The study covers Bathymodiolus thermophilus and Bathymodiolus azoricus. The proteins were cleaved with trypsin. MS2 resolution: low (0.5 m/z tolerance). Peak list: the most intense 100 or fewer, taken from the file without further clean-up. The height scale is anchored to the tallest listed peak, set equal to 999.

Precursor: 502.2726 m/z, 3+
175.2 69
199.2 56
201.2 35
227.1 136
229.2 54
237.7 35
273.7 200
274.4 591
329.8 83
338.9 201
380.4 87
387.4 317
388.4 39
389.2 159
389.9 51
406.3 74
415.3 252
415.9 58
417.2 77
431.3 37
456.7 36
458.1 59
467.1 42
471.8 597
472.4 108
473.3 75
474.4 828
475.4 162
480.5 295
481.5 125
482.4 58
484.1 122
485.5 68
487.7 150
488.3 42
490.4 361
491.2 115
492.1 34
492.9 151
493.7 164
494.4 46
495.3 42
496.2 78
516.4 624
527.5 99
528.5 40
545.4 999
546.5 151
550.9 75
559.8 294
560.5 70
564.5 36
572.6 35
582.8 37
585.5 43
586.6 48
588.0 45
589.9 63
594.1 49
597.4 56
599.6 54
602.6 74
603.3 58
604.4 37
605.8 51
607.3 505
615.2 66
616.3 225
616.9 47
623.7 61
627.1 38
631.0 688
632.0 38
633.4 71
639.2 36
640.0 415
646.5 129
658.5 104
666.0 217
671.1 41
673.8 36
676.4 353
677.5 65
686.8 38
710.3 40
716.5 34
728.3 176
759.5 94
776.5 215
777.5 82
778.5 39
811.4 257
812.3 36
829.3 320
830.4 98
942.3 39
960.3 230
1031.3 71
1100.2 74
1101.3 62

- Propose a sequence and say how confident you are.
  {"LLDTGDITMASIVR": 0.99}

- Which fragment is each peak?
  y5 (545.4), y4 (474.4), b10^2 (516.4), b9-H2O^2 (471.8), y2 (274.4), b12-H2O^2 (607.3), y12^2 (640.0), y6 (676.4), b8 (829.3), y3 (387.4), b11^2 (559.8), b8-H2O (811.4), b8^2 or a4 (415.3), b9 (960.3), b12^2 (616.3), b13^2 (666.0), y6^2 (338.9), b7 (728.3), y4 iso1 (475.4), y7^2 (389.2), y5 iso1 (546.5), b2 (227.1), b8 iso1 (830.4), y7-H2O^2 (380.4), y1 (175.2), b6 (615.2), y6 iso1 (677.5), a2 (199.2), y3 iso1 (388.4), b8-H2O iso1 (812.3)

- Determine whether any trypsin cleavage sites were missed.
  Count: 0.

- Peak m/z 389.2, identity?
  m/z 389.2 = y7^2; the last 7 residues (TMASIVR), charge 2+.

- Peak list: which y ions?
  y1, y2, y3, y4, y5, y6, y7 and y12.

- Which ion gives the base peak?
  The peak at m/z 545.4 comes from y5, that is, the last 5 residues (ASIVR), charge 1+.